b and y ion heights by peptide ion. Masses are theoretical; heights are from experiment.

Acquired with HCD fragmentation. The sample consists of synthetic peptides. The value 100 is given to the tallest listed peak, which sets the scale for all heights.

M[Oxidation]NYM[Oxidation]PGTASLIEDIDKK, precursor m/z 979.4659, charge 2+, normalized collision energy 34
  mz:147.113 ab:6 y1+
  mz:262.086 ab:68 b2+
  mz:275.208 ab:26 y2+
  mz:390.235 ab:12 y3+
  mz:425.149 ab:100 b3+
  mz:503.319 ab:12 y4+
  mz:572.184 ab:18 b4+
  mz:618.346 ab:13 y5+
  mz:693.877 ab:9 y13++
  mz:747.388 ab:17 y6+
  mz:767.395 ab:2 y14++
  mz:860.472 ab:15 y7+
  mz:973.556 ab:7 y8+
  mz:1060.589 ab:18 y9+
  mz:1131.626 ab:13 y10+
  mz:1232.673 ab:7 y11+
  mz:1289.695 ab:10 y12+
  mz:1386.747 ab:91 y13+
  mz:1533.783 ab:4 y14+

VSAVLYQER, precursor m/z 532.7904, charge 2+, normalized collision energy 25
  mz:175.119 ab:5 y1+
  mz:187.108 ab:39 b2+
  mz:258.145 ab:53 b3+
  mz:304.162 ab:7 y2+
  mz:354.687 ab:8 y5++
  mz:357.213 ab:31 b4+
  mz:404.222 ab:7 y6++
  mz:432.220 ab:20 y3+
  mz:439.740 ab:7 y7++
  mz:470.297 ab:11 b5+
  mz:483.256 ab:4 y8++
  mz:595.283 ab:85 y4+
  mz:633.361 ab:1 b6+
  mz:708.367 ab:100 y5+
  mz:807.436 ab:33 y6+
  mz:878.473 ab:42 y7+
  mz:965.505 ab:27 y8+

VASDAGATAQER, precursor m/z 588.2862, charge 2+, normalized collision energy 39
  mz:171.113 ab:50 b2+
  mz:175.119 ab:21 y1+
  mz:258.145 ab:7 b3+
  mz:304.162 ab:5 y2+
  mz:373.172 ab:6 b4+
  mz:432.220 ab:8 y3+
  mz:444.209 ab:1 b5+
  mz:503.257 ab:21 y4+
  mz:604.305 ab:45 y5+
  mz:675.342 ab:27 y6+
  mz:732.363 ab:100 y7+
  mz:803.401 ab:63 y8+
  mz:918.428 ab:29 y9+
  mz:1005.460 ab:59 y10+
  mz:1076.497 ab:21 y11+

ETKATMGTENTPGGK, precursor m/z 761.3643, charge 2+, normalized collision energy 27
  mz:147.113 ab:6 y1+
  mz:204.134 ab:3 y2+
  mz:231.098 ab:2 b2+
  mz:261.156 ab:5 y3+
  mz:358.208 ab:100 y4+
  mz:359.193 ab:14 b3+
  mz:430.230 ab:43 b4+
  mz:459.256 ab:12 y5+
  mz:531.277 ab:21 b5+
  mz:573.299 ab:15 y6+
  mz:582.272 ab:2 y12++
  mz:646.319 ab:84 y13++
  mz:662.318 ab:19 b6+
  mz:688.312 ab:2 b14++
  mz:696.843 ab:54 y14++
  mz:702.342 ab:15 y7+
  mz:719.339 ab:7 b7+
  mz:803.389 ab:18 y8+
  mz:820.387 ab:2 b8+
  mz:860.411 ab:97 y9+
  mz:949.430 ab:3 b9+
  mz:991.451 ab:63 y10+
  mz:1063.472 ab:3 b10+
  mz:1092.499 ab:91 y11+
  mz:1163.536 ab:74 y12+
  mz:1164.520 ab:42 b11+
  mz:1291.631 ab:3 y13+
  mz:1375.616 ab:2 b14+

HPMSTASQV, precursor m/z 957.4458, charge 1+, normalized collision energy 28
  mz:235.119 ab:68 b2+
  mz:246.145 ab:6 y2+
  mz:333.177 ab:10 y3+
  mz:366.159 ab:17 b3+
  mz:404.214 ab:4 y4+
  mz:453.191 ab:13 b4+
  mz:505.262 ab:6 y5+
  mz:554.239 ab:10 b5+
  mz:592.294 ab:11 y6+
  mz:625.276 ab:30 b6+
  mz:712.308 ab:14 b7+
  mz:723.334 ab:26 y7+
  mz:820.387 ab:100 y8+
  mz:840.367 ab:39 b8+

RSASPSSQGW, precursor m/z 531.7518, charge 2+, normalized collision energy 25
  mz:205.097 ab:37 y1+
  mz:262.119 ab:81 y2+
  mz:293.651 ab:2 b6++
  mz:315.178 ab:4 b3+
  mz:337.167 ab:1 b7++
  mz:390.177 ab:7 y3+
  mz:401.196 ab:5 b8++
  mz:402.210 ab:27 b4+
  mz:429.707 ab:17 b9++
  mz:477.209 ab:6 y4+
  mz:564.241 ab:1 y5+
  mz:586.294 ab:23 b6+
  mz:661.294 ab:16 y6+
  mz:673.326 ab:23 b7+
  mz:748.326 ab:3 y7+
  mz:801.385 ab:100 b8+
  mz:858.406 ab:57 b9+

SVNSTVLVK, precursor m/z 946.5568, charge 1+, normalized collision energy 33
  mz:147.113 ab:36 y1+
  mz:187.108 ab:30 b2+
  mz:246.181 ab:36 y2+
  mz:301.151 ab:84 b3+
  mz:359.265 ab:100 y3+
  mz:388.183 ab:32 b4+
  mz:458.334 ab:59 y4+
  mz:489.230 ab:43 b5+
  mz:559.381 ab:23 y5+
  mz:588.299 ab:55 b6+
  mz:646.413 ab:23 y6+
  mz:701.383 ab:36 b7+
  mz:760.456 ab:27 y7+
  mz:800.451 ab:9 b8+

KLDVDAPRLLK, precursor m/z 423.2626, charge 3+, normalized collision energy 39
  mz:147.113 ab:31 y1+
  mz:242.186 ab:8 b2+
  mz:260.197 ab:8 y2+
  mz:313.721 ab:9 y5++
  mz:349.240 ab:12 y6++
  mz:357.213 ab:8 b3+
  mz:373.281 ab:5 y3+
  mz:406.753 ab:3 y7++
  mz:448.253 ab:14 b8++
  mz:456.282 ab:10 b4+
  mz:504.795 ab:1 b9++
  mz:513.801 ab:1 y9++
  mz:529.382 ab:6 y4+
  mz:571.309 ab:10 b5+
  mz:626.435 ab:71 y5+
  mz:642.346 ab:1 b6+
  mz:697.472 ab:100 y6+
  mz:739.398 ab:14 b7+
  mz:812.499 ab:87 y7+
  mz:911.567 ab:27 y8+
  mz:1008.584 ab:3 b9+
  mz:1026.594 ab:27 y9+

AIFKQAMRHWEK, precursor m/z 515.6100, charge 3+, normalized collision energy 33
  mz:147.113 ab:23 y1+
  mz:185.128 ab:21 b2+
  mz:332.197 ab:1 b3+
  mz:462.235 ab:8 y3+
  mz:479.240 ab:4 y7++
  mz:542.298 ab:8 b9++
  mz:543.269 ab:30 y8++
  mz:588.350 ab:1 b5+
  mz:599.294 ab:9 y4+
  mz:607.317 ab:38 y9++
  mz:635.337 ab:6 b10++
  mz:680.851 ab:100 y10++
  mz:699.859 ab:10 b11++
  mz:737.393 ab:6 y11++
  mz:755.395 ab:3 y5+
  mz:790.428 ab:4 b7+
  mz:886.435 ab:4 y6+
  mz:957.472 ab:10 y7+
  mz:1085.531 ab:14 y8+

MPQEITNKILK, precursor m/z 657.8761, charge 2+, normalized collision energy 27
  mz:147.113 ab:13 y1+
  mz:229.101 ab:6 b2+
  mz:260.197 ab:14 y2+
  mz:357.159 ab:7 b3+
  mz:373.281 ab:3 y3+
  mz:471.739 ab:1 b8++
  mz:486.202 ab:10 b4+
  mz:528.281 ab:7 b9++
  mz:543.830 ab:14 y9++
  mz:584.823 ab:5 b10++
  mz:592.356 ab:100 y10++
  mz:599.286 ab:7 b5+
  mz:615.419 ab:4 y5+
  mz:700.333 ab:2 b6+
  mz:716.466 ab:13 y6+
  mz:814.376 ab:1 b7+
  mz:829.551 ab:12 y7+
  mz:942.471 ab:5 b8+
  mz:958.593 ab:17 y8+
  mz:1055.555 ab:11 b9+
  mz:1086.652 ab:14 y9+
  mz:1168.639 ab:9 b10+
  mz:1183.704 ab:5 y10+